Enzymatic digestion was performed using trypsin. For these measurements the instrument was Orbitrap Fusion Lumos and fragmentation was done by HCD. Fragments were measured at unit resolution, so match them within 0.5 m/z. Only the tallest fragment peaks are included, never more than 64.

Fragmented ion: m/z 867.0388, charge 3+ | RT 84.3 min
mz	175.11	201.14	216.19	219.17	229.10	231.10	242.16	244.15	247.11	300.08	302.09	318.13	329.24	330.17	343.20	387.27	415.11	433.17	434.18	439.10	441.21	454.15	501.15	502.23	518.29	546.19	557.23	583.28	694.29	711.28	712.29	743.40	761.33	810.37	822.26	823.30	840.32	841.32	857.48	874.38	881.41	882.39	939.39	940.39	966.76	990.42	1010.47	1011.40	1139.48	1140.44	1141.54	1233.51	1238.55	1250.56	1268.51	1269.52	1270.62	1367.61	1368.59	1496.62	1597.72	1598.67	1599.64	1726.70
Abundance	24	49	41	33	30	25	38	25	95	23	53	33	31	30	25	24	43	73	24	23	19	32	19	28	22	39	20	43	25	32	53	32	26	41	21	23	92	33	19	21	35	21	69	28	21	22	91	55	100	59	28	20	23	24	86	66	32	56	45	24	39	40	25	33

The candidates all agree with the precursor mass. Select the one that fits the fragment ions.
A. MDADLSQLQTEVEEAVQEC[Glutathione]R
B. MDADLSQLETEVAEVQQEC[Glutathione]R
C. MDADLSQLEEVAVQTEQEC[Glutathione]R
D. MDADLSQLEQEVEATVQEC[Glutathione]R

Pick A, MDADLSQLQTEVEEAVQEC[Glutathione]R. The b and y ions that match come to 18 for A, 12 for B, 12 for C and 12 for D.

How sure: 90%
Interpreted peaks: 175.11: y1, 219.17: a2, 229.10: b2-18, 247.11: b2, 300.08: b3-18, 318.13: b3, 433.17: b4, 434.18: b4 isotope, 518.29: a5, 546.19: b5, 583.28: y2, 694.29: y3-18, 712.29: y3, 761.33: b7, 822.26: y4-18 or b15-18(2+), 823.30: y4-17, 840.32: y4, 841.32: y4 isotope, 857.48: b8-17, 874.38: b8, 939.39: y5, 940.39: y5 isotope, 1010.47: y6, 1011.40: y6 isotope, 1139.48: y7, 1140.44: y7 isotope, 1250.56: y8-18, 1268.51: y8, 1269.52: y8 isotope, 1367.61: y9, 1368.59: y9 isotope, 1496.62: y10, 1597.72: y11, 1598.67: y11 isotope